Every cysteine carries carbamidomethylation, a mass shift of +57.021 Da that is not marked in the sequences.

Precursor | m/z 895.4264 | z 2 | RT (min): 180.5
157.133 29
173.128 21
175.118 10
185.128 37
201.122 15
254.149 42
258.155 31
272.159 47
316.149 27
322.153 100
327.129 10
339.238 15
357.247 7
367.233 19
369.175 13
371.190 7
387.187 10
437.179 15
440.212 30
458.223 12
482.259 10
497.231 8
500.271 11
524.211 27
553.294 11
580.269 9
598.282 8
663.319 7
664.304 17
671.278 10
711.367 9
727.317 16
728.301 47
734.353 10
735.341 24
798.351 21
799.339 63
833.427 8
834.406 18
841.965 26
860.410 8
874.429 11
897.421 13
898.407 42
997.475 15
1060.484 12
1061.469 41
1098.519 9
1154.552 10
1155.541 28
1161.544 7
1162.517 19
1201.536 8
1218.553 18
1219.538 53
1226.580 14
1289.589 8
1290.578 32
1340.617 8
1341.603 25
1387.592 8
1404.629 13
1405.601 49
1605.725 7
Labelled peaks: y1+ (175.12) | y2+ (322.15) | y3+ (437.18) | y4+ (524.21) | y5+ (671.28) | y6+ (728.30) | y7+ (799.34) | y8+ (898.41) | y9+ (1061.47) | y10+ (1162.52) | y11+ (1219.54) | y12+ (1290.58) | y13+ (1405.60) | y15+ (1605.73) | b2+ (185.13) | b3+ (272.16) | b5+ (500.27) | y2-CH4SO+ (258.16) | y6-CH4SO+ (664.30) | y7-CH4SO+ (735.34) | y8-CH4SO+ (834.41) | y9-CH4SO+ (997.48) | y10-CH4SO+ (1098.52) | y11-CH4SO+ (1155.54) | y11-H2O+ (1201.54) | y12-CH4SO+ (1226.58) | y13-CH4SO+ (1341.60) | y13-H2O+ (1387.59) | b3-H2O+ (254.15) | b4-H2O+ (367.23) | b5-H2O+ (482.26) | b6-H2O+ (553.29) | b8-H2O+ (711.37) | b9-H2O+ (874.43) | a2+ (157.13) | internal LS-CO (173.13) | internal LS (201.12) | internal SID (316.15) | internal SIDA (387.19)
Leading candidate: ALSIDAGTYVAGFSN[+0.9840]M[+15.9949]R, firm, 99%
Modified residues: deamidation on N15 and oxidation on M16 | Molecular formula: C77H120N20O27S | Monoisotopic mass: 1788.8353 Da | Mass error: +1.7 ppm | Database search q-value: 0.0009 | Residues whose order the peaks leave open: A1-L2

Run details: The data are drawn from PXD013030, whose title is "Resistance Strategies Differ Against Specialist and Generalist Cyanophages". Recorded for this sample: organism: Synechococcus; treatment: cyanophage infection. Proteins were digested with trypsin. Measured on Q Exactive (HCD).